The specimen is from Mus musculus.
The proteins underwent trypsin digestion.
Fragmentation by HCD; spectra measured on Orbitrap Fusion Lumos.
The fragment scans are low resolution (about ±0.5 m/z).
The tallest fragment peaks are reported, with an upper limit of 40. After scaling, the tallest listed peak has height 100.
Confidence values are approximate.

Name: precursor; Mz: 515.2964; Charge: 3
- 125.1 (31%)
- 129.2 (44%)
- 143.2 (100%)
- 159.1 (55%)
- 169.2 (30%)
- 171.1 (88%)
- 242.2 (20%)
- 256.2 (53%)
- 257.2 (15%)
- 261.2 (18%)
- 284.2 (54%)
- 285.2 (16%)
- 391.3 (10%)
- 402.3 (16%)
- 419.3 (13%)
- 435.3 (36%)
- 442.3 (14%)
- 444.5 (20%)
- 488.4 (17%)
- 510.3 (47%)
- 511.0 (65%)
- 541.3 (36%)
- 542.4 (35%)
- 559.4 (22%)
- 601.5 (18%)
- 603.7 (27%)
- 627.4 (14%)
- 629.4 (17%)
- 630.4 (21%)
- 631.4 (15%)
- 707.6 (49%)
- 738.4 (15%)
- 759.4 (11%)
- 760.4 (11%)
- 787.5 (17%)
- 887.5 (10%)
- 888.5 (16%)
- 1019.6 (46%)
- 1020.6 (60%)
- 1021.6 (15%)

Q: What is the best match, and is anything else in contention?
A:
- AVAPWPALHININK - confident, 99%

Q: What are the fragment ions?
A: 129.2: y1-H2O; 143.2: a2; 159.1: immonium W; 171.1: b2; 242.2: b3; 261.2: y2; 435.3: y11 3+; 488.4: y4; 510.3: y9 2+; 601.5: y5; 603.7: y10 2+; 738.4: y6; 1019.6: y9

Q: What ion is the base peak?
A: m/z 143.2 is a2: the first 2 residues (AV), charge 1+, minus CO.